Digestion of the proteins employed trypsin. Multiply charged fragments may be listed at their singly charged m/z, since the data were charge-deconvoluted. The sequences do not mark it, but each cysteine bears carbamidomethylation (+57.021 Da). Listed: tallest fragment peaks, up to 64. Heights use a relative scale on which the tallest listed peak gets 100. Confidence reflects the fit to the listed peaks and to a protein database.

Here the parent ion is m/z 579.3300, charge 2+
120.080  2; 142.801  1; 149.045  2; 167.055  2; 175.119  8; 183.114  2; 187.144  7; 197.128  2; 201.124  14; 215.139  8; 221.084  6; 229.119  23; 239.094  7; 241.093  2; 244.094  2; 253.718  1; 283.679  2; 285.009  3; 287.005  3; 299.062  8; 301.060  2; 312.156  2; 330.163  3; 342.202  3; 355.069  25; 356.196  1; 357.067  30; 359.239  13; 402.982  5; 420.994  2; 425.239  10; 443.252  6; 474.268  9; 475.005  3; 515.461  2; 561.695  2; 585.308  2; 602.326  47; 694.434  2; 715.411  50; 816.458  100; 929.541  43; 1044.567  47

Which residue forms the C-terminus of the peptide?
R, that is, arginine.

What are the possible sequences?
IDITIQDALR (confidence 99%)

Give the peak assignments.
m/z 175.119: y1
m/z 359.239: y3
m/z 474.268: y4
m/z 602.326: y5
m/z 715.411: y6
m/z 816.458: y7
m/z 929.541: y8
m/z 1044.567: y9
m/z 229.119: b2
m/z 342.202: b3
m/z 443.252: b4
m/z 425.239: b4-H2O
m/z 201.124: a2
m/z 187.144: internal IT-CO
m/z 197.128: internal IT-H2O
m/z 215.139: internal IT
m/z 244.094: internal QD
m/z 312.156: internal DIT-H2O
m/z 330.163: internal DIT

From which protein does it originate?
threonine--tRNA ligase (LOC118265931, A0A9R0DP05, Spodoptera frugiperda), residues 546 to 555; it is shared, with other genes numbering 2.

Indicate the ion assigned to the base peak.
Assignment for m/z 816.458: y7, i.e. the last 7 residues (TIQDALR), charge 1+.

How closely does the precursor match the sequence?
The deviation from the calculated m/z of 579.3299 is +0.2 ppm.